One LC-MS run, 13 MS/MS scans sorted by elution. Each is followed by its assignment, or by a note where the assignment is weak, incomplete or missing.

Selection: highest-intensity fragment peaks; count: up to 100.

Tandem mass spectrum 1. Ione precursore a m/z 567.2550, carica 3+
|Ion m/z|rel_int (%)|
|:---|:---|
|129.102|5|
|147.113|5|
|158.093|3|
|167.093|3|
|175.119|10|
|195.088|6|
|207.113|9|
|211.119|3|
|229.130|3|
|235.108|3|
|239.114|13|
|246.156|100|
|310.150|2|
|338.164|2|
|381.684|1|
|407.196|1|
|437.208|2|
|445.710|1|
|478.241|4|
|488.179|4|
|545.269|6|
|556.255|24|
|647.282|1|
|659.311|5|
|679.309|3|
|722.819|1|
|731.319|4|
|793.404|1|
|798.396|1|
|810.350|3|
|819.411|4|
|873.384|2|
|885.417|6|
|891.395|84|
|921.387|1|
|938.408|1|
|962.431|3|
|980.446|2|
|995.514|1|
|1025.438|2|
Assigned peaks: y1 147.113 | y3 407.196 | y6 679.309 | y7 810.350 | y8 938.408 | y9 1025.438 | b2 239.114 | b3 310.150 | b6++ 338.164 | b7++ 381.684 | b8++ 445.710 | b12++ 647.282 | y1-H2O 129.102 | y8-NH3 921.387 | y13-NH3++ 722.819 | b8-NH3 873.384 | a2 211.119
Shortlist:
1) THAVEHSQMSGQMEK (confidence 0.90)

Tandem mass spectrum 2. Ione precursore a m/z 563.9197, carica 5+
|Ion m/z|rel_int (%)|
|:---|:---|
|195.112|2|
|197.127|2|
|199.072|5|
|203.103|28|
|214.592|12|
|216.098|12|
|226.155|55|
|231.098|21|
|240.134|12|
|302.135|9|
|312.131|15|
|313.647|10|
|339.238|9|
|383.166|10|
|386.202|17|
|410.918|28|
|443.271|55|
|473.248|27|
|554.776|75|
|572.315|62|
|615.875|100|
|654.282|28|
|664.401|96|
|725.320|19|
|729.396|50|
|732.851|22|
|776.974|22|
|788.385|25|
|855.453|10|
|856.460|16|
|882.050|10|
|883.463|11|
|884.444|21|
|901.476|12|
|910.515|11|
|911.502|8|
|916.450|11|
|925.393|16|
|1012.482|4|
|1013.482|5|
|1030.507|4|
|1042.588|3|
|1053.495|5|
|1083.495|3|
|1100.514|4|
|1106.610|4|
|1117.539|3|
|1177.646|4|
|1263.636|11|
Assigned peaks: y11++ 615.875 | y11+++ 410.918 | y12++ 664.401 | y12+++ 443.271 | y14++ 776.974 | y16++ 882.050 | b3 312.131 | b4 383.166 | b7 654.282 | b8 725.320 | b10 925.393 | b11 1053.495 | b13 1263.636 | y2-H2O 226.155 | internal PP 195.112 | internal KPI 339.238
Shortlist:
1) SSHAGDVAAEKPIPKPPPAKPSRPRPK (confidence 0.90)

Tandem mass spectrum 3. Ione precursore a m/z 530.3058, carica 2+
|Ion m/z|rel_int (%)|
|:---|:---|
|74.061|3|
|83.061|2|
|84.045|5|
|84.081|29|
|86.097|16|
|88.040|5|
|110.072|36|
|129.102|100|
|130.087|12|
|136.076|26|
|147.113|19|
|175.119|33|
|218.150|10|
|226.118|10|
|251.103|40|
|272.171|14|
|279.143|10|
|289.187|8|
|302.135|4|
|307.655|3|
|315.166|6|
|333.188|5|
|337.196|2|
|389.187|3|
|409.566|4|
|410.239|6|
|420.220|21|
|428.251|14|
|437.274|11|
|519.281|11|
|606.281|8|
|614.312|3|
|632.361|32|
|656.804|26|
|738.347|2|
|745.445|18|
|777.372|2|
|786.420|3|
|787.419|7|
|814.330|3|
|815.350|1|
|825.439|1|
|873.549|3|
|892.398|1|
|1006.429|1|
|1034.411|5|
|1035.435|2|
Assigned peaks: y1 147.113 | y2 218.150 | y3 289.187 | y5 519.281 | y6 632.361 | y7 745.445 | y8 873.549 | y8++ 437.274 | b3 315.166 | b4 428.251 | y1-H2O 129.102 | y1-NH3 130.087 | b4-H2O 410.239 | b8-NH3 825.439 | internal TEA 302.135 | imm. T 74.061 | imm. E-H2O 84.045 | imm. K-NH3 84.081 | imm. L/I 86.097 | imm. D 88.040
Shortlist:
1) ADKILTEAAK (confidence 0.99)

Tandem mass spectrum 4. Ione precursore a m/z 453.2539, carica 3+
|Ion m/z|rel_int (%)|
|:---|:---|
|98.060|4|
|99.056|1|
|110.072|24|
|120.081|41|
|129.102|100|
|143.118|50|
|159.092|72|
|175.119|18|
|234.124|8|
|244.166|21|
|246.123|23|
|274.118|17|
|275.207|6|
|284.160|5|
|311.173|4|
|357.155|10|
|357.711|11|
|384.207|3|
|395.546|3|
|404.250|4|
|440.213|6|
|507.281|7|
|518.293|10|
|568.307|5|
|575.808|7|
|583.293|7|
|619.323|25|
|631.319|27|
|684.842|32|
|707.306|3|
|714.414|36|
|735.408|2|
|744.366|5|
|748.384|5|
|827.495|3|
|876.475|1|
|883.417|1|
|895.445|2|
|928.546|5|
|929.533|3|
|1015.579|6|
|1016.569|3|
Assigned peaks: y2 275.207 | y3 404.250 | y4 518.293 | y6 714.414 | y6++ 357.711 | y7 827.495 | y8 928.546 | y9 1015.579 | a2 129.102 | internal WS-CO 246.123 | internal WS 274.118 | internal PVN 311.173 | internal PVNE 440.213 | internal PVNEK 568.307 | imm. W 159.092
Shortlist:
1) GVWSTLPVNEKK (confidence 0.99)

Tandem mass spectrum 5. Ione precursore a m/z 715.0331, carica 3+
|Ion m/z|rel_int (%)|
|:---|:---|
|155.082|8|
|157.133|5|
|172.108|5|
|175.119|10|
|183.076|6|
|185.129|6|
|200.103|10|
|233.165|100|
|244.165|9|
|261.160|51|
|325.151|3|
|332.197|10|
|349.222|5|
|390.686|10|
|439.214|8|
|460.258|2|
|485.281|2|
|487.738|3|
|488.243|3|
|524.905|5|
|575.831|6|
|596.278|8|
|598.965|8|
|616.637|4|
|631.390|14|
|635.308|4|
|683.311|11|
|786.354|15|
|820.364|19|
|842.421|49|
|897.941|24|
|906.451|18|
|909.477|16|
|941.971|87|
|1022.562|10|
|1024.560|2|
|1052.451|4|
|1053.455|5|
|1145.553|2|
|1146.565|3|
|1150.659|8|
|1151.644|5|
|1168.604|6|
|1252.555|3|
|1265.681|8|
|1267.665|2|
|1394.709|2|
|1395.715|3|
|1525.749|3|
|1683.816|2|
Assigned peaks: y5 631.390 | y7 909.477 | y8 1022.562 | y9 1150.659 | y9++ 575.831 | y10 1265.681 | y14++ 842.421 | y15++ 906.451 | y16++ 941.971 | b2 261.160 | b3 332.197 | b4 460.258 | y15-NH3++ 897.941 | a2 233.165 | internal LA-CO 157.133 | internal AQ-CO 172.108 | internal LA 185.129 | internal AQ 200.103 | internal RQVT 485.281
Shortlist:
1) FLAQGTMEDKIYDRQVTK (confidence 0.99)

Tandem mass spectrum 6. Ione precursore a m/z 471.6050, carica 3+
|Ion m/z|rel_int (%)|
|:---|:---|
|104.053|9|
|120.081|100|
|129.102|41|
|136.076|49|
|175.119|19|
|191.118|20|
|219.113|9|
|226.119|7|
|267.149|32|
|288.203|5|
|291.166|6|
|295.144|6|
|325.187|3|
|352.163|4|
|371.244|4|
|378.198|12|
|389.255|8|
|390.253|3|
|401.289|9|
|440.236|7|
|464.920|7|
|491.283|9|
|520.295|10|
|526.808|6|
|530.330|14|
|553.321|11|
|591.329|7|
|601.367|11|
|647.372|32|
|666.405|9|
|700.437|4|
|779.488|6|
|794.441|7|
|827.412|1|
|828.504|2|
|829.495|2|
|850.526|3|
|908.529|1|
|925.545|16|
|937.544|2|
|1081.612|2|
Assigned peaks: y1 175.119 | y3 440.236 | y4 553.321 | y5 666.405 | y6 779.488 | y7 850.526 | y10 1081.612 | b2 219.113 | a2 191.118 | imm. F 120.081
Shortlist:
1) AFIGSSALIIHQR (confidence 0.99)
Probable second peptide in the scan: KFLMYGSKPQVAEIIR, 4+, precursor 470.77. Ions: y2 288.203 | b3 389.255 | y3 401.289 | b4 520.295 | y4 530.330 | y5 601.367 | y6 700.437 | b7 827.412 | y8 925.545

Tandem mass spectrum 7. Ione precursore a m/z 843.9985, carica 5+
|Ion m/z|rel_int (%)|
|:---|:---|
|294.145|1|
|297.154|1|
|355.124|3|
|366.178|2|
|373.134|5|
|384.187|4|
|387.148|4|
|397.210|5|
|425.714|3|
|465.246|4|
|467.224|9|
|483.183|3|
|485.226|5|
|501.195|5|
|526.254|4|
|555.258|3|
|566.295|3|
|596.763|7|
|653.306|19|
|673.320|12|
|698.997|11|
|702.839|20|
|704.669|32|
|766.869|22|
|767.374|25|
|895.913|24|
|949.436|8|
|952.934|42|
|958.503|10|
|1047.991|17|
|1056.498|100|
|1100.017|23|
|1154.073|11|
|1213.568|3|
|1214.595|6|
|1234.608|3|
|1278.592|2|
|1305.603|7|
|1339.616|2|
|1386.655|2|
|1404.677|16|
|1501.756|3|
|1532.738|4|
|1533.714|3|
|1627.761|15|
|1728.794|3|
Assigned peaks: y3 397.210 | y4 526.254 | y10 1214.595 | y14 1627.761 | y15 1728.794 | y19++ 1056.498 | y19+++ 704.669 | y20++ 1100.017 | y22++ 1213.568 | b4 465.246 | b5 566.295 | b11++ 596.763 | b12 1305.603 | b12++ 653.306 | b13 1404.677 | b13++ 702.839 | b14 1532.738 | b14++ 766.869 | b16++ 895.913 | b17++ 952.934 | b18+++ 673.320 | y19-NH3++ 1047.991 | b13-H2O 1386.655 | internal EEN-H2O 355.124 | internal DLH 366.178 | internal EEN 373.134 | internal PGTQ 384.187 | internal QEE 387.148 | internal DLHT 467.224 | internal EHSE 483.183 | internal QEEN 501.195 | b14++ iso1 767.374
Shortlist:
1) VDLHTSGEHSELVQEENLSPGTQTPSNDKTSMLQEYSK (confidence 0.90)

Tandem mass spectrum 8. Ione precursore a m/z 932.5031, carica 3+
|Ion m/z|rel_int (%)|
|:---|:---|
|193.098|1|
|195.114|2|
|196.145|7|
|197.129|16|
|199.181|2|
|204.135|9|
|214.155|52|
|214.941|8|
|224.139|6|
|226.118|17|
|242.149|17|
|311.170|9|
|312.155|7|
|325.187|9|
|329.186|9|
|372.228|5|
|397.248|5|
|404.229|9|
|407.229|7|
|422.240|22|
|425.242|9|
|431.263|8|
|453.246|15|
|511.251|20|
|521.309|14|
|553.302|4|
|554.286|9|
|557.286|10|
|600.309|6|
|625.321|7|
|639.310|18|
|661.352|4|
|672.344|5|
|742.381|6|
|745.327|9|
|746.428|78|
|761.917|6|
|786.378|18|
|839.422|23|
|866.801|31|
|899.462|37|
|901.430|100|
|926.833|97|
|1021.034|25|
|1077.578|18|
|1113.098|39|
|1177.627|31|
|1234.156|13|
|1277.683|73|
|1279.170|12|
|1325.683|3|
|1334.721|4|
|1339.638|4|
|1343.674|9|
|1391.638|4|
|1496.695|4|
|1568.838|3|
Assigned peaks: y2 204.135 | y4 431.263 | y6 661.352 | y12 1343.674 | y12++ 672.344 | y14 1568.838 | y18++ 1021.034 | y19++ 1077.578 | y20++ 1113.098 | y21++ 1177.627 | y22++ 1234.156 | y23++ 1277.683 | b2 242.149 | b3 329.186 | y8-NH3 901.430 | y12-H2O 1325.683 | b2-H2O 224.139 | b3-H2O 311.170 | b3-NH3 312.155 | b4-NH3 425.242 | b5-H2O 553.302 | b5-NH3 554.286 | b6-NH3 625.321 | a2 214.155 | prec-NH3+++ 926.833
Shortlist:
1) QISLEALTQSRPKPISQEQTENLGK (confidence 0.90)

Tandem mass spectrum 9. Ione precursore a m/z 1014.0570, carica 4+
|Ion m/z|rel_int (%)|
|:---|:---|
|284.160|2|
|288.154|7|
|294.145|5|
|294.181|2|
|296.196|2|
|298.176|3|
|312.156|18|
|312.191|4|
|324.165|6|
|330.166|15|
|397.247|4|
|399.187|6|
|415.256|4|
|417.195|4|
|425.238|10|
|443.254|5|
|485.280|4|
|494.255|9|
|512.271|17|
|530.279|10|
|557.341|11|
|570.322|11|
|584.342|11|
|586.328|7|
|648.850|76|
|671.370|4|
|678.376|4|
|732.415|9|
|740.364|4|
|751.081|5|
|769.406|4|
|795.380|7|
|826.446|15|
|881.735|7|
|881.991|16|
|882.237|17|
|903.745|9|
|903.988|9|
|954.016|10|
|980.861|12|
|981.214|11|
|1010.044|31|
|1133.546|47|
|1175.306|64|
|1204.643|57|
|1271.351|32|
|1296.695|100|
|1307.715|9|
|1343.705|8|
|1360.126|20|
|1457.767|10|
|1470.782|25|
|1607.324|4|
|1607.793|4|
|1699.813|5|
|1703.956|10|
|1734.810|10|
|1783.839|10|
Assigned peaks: y20+++ 751.081 | y23++ 1307.715 | y27++ 1470.782 | y27+++ 980.861 | y33+++ 1175.306 | b3 330.166 | b4 443.254 | b5 530.279 | b3-H2O 312.156 | b4-H2O 425.238 | b5-H2O 512.271 | b26-NH3++ 1296.695 | a4 415.256 | internal SLS 288.154 | internal PIT-H2O 294.181 | internal LSP 298.176 | internal PIT 312.191
Shortlist:
1) ELSLSPITGSKPSAASYLGPVATKRPLQEDRFLPAEVK (confidence 0.60)

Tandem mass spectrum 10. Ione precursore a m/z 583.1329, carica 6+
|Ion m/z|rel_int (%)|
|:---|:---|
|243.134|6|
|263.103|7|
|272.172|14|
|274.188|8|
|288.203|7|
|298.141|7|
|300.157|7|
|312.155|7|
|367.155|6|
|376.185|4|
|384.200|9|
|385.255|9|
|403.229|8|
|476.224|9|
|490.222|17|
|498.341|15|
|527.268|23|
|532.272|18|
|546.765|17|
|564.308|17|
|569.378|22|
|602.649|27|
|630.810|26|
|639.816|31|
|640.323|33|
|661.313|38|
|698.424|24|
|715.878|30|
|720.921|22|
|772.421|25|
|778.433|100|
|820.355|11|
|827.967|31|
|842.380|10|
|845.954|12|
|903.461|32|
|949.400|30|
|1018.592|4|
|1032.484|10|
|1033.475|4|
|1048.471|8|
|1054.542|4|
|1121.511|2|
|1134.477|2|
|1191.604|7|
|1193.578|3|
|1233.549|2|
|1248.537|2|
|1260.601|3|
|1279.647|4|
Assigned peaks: y4 527.268 | y11++ 715.878 | y12++ 772.421 | y13++ 845.954 | y13+++ 564.308 | y14++ 903.461 | y14+++ 602.649 | b3 384.200 | b7 842.380 | b8++ 490.222 | b9++ 546.765 | b11++ 639.816 | b11-H2O 1260.601 | b11-H2O++ 630.810 | internal PEA 298.141 | internal ALD 300.157 | internal LDF 376.185 | b11++ iso1 640.323
Shortlist:
1) FVHSENQHLVSPEALDFLDKLLRYDHQSR (confidence 0.90)

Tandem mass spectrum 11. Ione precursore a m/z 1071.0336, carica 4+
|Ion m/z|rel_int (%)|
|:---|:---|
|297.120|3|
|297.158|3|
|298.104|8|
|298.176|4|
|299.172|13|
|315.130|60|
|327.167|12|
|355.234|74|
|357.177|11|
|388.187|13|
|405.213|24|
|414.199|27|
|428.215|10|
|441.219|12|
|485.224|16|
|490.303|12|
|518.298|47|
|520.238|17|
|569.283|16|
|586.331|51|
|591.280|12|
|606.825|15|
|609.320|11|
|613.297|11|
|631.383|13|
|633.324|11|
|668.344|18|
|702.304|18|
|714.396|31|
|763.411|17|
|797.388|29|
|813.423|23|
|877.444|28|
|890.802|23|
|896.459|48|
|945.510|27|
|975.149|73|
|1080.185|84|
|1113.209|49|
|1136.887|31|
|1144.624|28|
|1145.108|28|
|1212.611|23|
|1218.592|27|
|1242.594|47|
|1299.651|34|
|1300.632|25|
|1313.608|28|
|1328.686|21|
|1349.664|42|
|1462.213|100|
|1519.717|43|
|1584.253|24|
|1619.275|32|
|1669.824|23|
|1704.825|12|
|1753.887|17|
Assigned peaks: y3 441.219 | y4 569.283 | y5 668.344 | y6 797.388 | y7 896.459 | y10++ 609.320 | y14 1753.887 | y14++ 877.444 | y20++ 1242.594 | y22++ 1349.664 | y24++ 1462.213 | y24+++ 975.149 | y25++ 1519.717 | y27++ 1619.275 | b3 355.234 | b4 518.298 | b5 631.383 | b8 945.510 | b23++ 1328.686 | a4 490.303 | internal QAV 299.172 | internal DQA 315.130 | internal PQT 327.167 | internal LDQ 357.177 | internal LQY 405.213 | internal DQAV 414.199 | internal LDQA 428.215 | internal QYLD 520.238
Shortlist:
1) LLQYLDQAVAQDPQTLEQNIMDKNYMAHLVEVQHER (confidence 0.90)

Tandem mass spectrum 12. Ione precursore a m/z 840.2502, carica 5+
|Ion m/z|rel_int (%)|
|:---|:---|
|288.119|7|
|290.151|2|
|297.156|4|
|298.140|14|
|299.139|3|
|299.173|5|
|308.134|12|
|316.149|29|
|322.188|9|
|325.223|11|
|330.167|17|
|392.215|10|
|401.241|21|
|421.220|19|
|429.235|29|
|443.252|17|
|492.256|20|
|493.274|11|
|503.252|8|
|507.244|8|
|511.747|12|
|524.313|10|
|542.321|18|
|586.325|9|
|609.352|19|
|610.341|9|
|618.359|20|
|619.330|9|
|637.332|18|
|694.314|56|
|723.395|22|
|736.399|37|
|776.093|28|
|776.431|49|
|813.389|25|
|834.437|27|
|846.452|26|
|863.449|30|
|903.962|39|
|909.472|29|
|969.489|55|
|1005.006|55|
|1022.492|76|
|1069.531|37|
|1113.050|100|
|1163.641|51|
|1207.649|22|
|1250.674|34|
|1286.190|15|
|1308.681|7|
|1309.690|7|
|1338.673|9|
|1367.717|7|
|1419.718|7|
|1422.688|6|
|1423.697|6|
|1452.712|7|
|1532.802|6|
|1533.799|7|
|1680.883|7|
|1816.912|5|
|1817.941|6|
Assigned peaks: y4 392.215 | y5 507.244 | y8 863.449 | y13 1419.718 | y14 1532.802 | y21++ 1163.641 | y21+++ 776.093 | y23++ 1250.674 | y24++ 1286.190 | y25++ 1367.717 | b3 316.149 | b4 429.235 | b5 542.321 | y12-H2O++ 637.332 | b3-H2O 298.140 | b5-H2O 524.313 | b14-H2O++ 723.395 | b16-NH3 1680.883 | a4 401.241 | internal PKV 325.223 | internal TDI 330.167 | internal TDIL 443.252 | y21+++ iso1 776.431 | y14 iso1 1533.799
Shortlist:
1) VTDILPKVPLGSENYASSPVISIHFLQDSLIDLKDSSAK (confidence 0.90)

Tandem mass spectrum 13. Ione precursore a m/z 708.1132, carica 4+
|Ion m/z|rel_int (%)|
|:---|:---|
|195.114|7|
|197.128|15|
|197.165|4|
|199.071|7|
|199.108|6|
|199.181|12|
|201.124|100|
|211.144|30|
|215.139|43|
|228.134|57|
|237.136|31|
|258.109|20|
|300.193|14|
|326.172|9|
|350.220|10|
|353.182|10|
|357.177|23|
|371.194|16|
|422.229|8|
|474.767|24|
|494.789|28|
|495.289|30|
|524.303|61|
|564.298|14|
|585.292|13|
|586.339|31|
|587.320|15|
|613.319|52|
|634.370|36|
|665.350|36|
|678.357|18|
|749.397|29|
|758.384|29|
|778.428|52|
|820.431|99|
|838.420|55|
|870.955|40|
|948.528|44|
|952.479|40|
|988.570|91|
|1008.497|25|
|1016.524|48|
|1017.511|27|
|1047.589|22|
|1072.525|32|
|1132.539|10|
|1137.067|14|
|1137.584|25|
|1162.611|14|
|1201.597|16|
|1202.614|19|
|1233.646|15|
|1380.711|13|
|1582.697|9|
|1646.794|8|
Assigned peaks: y5 634.370 | y6 749.397 | y7 820.431 | y8 948.528 | y8++ 474.767 | y9 1047.589 | y9++ 524.303 | y10 1162.611 | y11 1233.646 | y12 1380.711 | y16++ 952.479 | y17++ 1016.524 | y19++ 1137.067 | y19+++ 758.384 | y20++ 1201.597 | b2 201.124 | b3 300.193 | internal QEL-H2O 353.182 | internal VQE 357.177 | internal QEL 371.194
Shortlist:
1) SIVQELQQWAHEFADVKADQFIAR (confidence 0.99)

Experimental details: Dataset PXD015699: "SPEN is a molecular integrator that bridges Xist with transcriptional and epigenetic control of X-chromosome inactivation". Sample: Mus musculus. The study asks how the Xist-binding protein SPEN mediates gene silencing during X-chromosome loss of activity in mouse embryos and embryonic stem cells. Proteomics after GFP-trap pull-down from nuclear extracts was used to identify protein partners of SPEN's SPOC domain. Conditions of this sample: material: nuclear extract; extract: GFP-trap immunoprecipitate. Protease used: trypsin. Recorded with HCD fragmentation (instrument: Q Exactive HF-X).